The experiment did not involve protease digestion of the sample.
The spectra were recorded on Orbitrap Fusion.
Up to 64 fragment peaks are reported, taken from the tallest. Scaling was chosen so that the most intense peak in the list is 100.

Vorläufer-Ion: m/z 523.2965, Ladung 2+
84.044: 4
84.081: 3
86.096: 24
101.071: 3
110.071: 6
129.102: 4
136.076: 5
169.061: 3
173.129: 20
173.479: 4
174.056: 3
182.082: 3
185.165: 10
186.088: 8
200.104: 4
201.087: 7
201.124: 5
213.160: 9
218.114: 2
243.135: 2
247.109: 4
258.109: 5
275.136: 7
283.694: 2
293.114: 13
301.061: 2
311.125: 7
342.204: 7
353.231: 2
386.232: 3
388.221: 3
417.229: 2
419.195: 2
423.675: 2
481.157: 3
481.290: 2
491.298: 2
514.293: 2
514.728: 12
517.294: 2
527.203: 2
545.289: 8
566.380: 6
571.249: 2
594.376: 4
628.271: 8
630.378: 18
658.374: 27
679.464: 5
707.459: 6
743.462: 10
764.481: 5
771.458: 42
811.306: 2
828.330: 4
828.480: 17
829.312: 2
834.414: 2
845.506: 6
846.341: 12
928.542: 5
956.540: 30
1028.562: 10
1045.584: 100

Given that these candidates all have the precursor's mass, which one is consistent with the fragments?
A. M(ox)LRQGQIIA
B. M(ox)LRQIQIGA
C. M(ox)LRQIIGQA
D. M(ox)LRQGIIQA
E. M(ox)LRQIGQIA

(C)
Tally of matched b and y ions: 3 for A, 5 for B, 10 for C, 5 for D and 5 for E.

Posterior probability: 99%
Fragment annotation: prec = 1045.584; b6 = 771.458; b8 = 956.540; b5 = 658.374; imm L/I = 86.096; a5 = 630.378; b7 = 828.480; a6 = 743.462; b4 = 545.289; y2-NH3 = 201.087; y3 = 275.136; b6-CH4SO = 707.459; y3-NH3 = 258.109; b7-CH4SO = 764.481; a8 = 928.542; imm Q-NH3 = 84.044; y2-H2O = 200.104; b5-CH4SO = 594.376; imm Q = 101.071; b6 2+ = 386.232; y4 = 388.221; b3-CH4SO = 353.231; y2 = 218.114; b4-CH4SO = 481.290; a4 = 517.294; prec-H2O 2+ = 514.293; prec-CH4SO 2+ = 491.298; b3 = 417.229